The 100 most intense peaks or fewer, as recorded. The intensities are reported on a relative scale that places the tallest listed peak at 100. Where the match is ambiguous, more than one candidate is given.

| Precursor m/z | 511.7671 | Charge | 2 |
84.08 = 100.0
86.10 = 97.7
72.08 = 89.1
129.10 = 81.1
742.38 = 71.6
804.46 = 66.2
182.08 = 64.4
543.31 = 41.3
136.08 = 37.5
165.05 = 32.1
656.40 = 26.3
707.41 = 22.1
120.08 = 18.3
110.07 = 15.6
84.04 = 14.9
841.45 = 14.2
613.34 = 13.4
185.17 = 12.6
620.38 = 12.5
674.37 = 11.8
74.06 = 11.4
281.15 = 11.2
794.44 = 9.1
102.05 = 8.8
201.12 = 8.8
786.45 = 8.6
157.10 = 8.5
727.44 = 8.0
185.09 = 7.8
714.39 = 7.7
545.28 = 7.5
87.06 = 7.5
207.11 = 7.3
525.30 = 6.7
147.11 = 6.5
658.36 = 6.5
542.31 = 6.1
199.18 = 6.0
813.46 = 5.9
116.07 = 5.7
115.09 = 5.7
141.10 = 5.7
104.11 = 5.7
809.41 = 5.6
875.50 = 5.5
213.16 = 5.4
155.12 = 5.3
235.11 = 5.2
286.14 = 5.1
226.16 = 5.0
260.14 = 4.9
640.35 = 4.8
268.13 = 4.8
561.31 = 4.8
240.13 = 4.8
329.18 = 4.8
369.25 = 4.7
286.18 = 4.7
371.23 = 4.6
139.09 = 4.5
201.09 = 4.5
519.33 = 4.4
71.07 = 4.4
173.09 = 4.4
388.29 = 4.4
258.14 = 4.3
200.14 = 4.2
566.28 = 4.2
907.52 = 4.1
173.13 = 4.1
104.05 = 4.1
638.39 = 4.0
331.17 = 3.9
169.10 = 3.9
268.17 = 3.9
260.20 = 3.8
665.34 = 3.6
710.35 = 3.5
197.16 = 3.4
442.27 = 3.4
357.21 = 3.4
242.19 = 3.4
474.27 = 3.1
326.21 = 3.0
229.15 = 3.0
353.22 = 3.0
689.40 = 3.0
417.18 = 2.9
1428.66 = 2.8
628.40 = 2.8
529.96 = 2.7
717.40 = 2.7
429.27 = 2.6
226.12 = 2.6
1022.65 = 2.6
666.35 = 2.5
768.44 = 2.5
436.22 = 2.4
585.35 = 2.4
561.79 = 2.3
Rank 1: NSRLAAEVY - secure, 98%
Molecular formula: C44H71N13O15
Monoisotopic mass: 1021.5193 Da
Precursor error: +0.4 ppm
Matched intensity: 37%
Backbone bonds with an ion: 5 of 8
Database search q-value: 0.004
From protein: Afadin (AFDN, P55196)
Measured neutral mass: 1021.520 Da
Residues whose order the peaks leave open: N1-R3, L4-A5
Matched peaks: Imm-V 72.08, Imm-E-H2O 84.04, Imm-L/I 86.10, a1 87.06, Imm-E 102.05, Imm-Y 136.08, y1 182.08, y2 281.15, b5 542.31, a6 585.35, b6 613.34, y6 665.34, y6 isotope 666.35, a7 714.39, b7 742.38, a8 813.46, b8 841.45
Probable second peptide in the scan: KEITALAPSTMKIK (3+, m/z 510.97): y1 147.11, b2 258.14, y2 260.20, b3 371.23, y3 388.29, y4 519.33, b5 543.31, y5 620.38, b6 656.40, y6 707.41, b7 727.44, y7 804.46, y8 875.50

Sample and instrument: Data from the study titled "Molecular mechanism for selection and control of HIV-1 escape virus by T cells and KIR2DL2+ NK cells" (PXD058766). Species in the dataset: Homo sapiens and Human immunodeficiency virus 1. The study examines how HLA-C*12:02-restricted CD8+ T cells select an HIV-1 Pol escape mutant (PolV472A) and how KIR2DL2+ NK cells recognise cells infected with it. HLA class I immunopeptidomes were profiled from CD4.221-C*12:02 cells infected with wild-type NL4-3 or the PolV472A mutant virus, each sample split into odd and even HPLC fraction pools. A protease was not used on the sample before the peptides were measured. Acquisition instrument: Q Exactive HF.